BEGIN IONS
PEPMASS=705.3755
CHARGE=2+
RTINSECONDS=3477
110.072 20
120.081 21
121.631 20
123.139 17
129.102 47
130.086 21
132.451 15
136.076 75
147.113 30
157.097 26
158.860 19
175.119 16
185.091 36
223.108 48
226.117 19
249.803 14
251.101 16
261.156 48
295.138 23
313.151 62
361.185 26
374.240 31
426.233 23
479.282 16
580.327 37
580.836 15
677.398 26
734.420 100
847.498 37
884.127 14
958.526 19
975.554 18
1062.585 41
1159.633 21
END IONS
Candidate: YSPSQIGGFVLNK - 99%
Mods: none
Formula: C65H100N16O19
Theoretical neutral mass: 1408.7351 Da
Mass error: +1.0 ppm
Cleavages seen: 9 of 12
Taxon: Aspergillus brasiliensis
Observed mass: 1408.736 Da
Peaks accounted for:
- 147.113: y1+ +K
- 261.156: y2+ +N
- 374.240: y3+ +L
- 677.398: y6+ +GFV
- 734.420: y7+ +G
- 847.498: y8+ +I
- 975.554: y9+ +Q
- 1062.585: y10+ +S
- 1159.633: y11+ +P
- 580.327: y11++
- 251.101: b2+ +YS
- 129.102: y1-H2O+
- 130.086: y1-NH3+
- 958.526: y9-NH3+
- 223.108: a2+
- 157.097: internal SP-CO
- 185.091: internal SP
- 295.138: internal PSQ-H2O
- 313.151: internal PSQ
- 361.185: internal GGFV
- 426.233: internal PSQI
- 120.081: immonium F
- 136.076: immonium Y

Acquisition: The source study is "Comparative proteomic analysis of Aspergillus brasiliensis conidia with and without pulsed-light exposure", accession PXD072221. Taxon: Aspergillus brasiliensis CBS 101740. Proteins briefly migrated in SDS-PAGE, excised as a single band, cysteines alkylated, trypsin digested; label-free LC-MS/MS on a Q Exactive HF. Peptides were generated by digestion with trypsin. Instrument: Q Exactive HF.